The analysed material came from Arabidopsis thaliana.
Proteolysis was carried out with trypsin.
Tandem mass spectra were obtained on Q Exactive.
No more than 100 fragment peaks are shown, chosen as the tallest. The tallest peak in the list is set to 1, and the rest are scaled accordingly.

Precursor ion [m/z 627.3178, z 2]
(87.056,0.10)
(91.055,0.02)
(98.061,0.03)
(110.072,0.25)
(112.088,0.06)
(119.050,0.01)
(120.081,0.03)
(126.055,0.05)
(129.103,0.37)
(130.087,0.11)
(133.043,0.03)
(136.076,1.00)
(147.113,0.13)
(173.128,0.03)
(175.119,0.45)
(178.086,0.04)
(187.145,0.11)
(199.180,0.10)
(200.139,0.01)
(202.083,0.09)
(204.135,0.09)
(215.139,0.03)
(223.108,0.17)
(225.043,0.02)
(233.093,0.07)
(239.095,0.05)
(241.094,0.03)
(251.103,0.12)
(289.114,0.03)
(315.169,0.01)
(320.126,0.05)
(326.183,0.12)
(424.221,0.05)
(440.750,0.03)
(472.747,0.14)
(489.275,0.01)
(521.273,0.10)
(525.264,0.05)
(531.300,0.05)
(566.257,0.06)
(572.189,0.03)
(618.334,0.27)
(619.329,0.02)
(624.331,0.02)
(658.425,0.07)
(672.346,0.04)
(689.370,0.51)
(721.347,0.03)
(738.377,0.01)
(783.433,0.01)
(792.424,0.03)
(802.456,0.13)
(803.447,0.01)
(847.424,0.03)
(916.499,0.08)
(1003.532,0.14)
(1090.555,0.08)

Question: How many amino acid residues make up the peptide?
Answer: Residues: 11.

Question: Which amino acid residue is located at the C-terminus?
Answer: That is arginine (R).

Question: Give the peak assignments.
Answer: 136.076 = Imm-Y, 689.370 = y6, 175.119 = y1, 618.334 = y5, 223.108 = a2, 1003.532 = y9, 802.456 = y7, 251.103 = b2, 87.056 = Imm-N, 202.083 = int. SN, 916.499 = y8, 1090.555 = y10, 233.093 = b2-H2O, 112.088 = Imm-R-NH3, 320.126 = b3-H2O, 531.300 = y4, 672.346 = y6-NH3, 289.114 = int. SSN, 315.169 = int. SNL

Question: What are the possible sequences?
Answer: YSSNLASNNKR
Assignment confidence: near certain, 99%

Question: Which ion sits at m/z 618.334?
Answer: mz=618.334; ion=y5; description=the last 5 residues (SNNKR), charge 1+